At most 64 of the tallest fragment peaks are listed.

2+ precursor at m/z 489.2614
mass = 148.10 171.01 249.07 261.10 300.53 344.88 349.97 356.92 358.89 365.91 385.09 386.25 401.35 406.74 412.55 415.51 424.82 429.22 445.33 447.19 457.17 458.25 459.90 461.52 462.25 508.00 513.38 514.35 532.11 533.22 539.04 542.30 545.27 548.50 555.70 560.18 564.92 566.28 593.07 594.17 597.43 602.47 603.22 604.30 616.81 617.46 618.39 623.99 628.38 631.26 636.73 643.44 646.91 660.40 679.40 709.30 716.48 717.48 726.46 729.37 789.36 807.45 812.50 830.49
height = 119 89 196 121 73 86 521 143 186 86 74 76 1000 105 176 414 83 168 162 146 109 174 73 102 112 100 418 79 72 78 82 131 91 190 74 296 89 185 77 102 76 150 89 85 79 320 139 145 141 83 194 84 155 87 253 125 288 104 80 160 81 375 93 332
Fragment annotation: 148.10: y1+ +E; 249.07: y2+ +T; 349.97: y3+ +T; 566.28: y5+ +TD; 679.40: y6+ +L; 807.45: y7+ +K; 171.01: b2+ +AV; 513.38: b5+ +KLT; 628.38: b6+ +D; 729.37: b7+ +T; 830.49: b8+ +T; 812.50: b8-H2O+; 514.35: b5+ isotope
Peptide call: AVKLTDTTE - 99%
Precursor mass error: +0.6 ppm; Bonds covered: 7 of 8; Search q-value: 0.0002; Taxon: Schizosaccharomyces pombe; Precursor neutral mass: 976.508 Da

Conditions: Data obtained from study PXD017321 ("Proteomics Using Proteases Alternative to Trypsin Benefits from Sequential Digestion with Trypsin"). The sample was sourced from Schizosaccharomyces pombe OY26. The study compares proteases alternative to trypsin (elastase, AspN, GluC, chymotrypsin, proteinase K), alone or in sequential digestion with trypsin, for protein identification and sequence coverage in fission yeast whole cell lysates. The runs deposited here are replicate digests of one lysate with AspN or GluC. Conditions of this sample: strain: oy26; material: whole cell lysate; extract: in-gel digest with GluC. Digestion protease: Glu-C. Which instrument and fragmentation? LTQ Orbitrap Elite and CID. Fragment tolerance: 0.5 m/z.